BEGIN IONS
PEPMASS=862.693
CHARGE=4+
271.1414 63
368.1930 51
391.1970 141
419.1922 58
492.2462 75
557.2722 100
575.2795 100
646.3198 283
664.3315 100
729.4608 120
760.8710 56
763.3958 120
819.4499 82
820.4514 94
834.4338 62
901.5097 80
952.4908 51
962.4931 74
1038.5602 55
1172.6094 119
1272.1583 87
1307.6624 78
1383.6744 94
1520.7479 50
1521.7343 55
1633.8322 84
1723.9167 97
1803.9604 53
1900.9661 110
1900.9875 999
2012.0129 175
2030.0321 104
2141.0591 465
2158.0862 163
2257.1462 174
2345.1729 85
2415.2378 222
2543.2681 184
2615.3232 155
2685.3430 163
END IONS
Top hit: (cam)-AVYTTAVAAGAASVQEPGLLHDETHGDVATAVIR (75%) or none of these (25%)
Assigned peaks: 271.1414: AAGA internal, 391.1970: b(3), 492.2462: b(4), 575.2795: b(5)-H2O, 646.3198: b(6)-H2O, 664.3315: b(6), 729.4608: y(7), 760.8710: y(14)++, 763.3958: b(7), 834.4338: b(8), 901.5097: y(9), 952.4908: y(29)+++, 962.4931: b(10), 1038.5602: y(10), 1172.6094: y(22)++, 1272.1583: y(25)++, 1307.6624: y(26)++, 1383.6744: y(13), 1520.7479: y(14), 1633.8322: y(15), 1803.9604: y(17), 1900.9875: y(18), 2012.0129: y(19)-H2O, 2030.0321: y(19), 2141.0591: y(20)-NH3, 2158.0862: y(20), 2257.1462: y(21), 2415.2378: y(23), 2543.2681: y(25), 2685.3430: y(27)

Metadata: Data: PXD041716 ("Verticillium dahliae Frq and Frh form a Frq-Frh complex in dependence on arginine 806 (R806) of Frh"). Origin (species): Verticillium dahliae JR2. Protease for the digest: trypsin. Measurements were performed with Q Exactive HF as the instrument. Charge deconvolution was applied to those fragments whose charge was readable.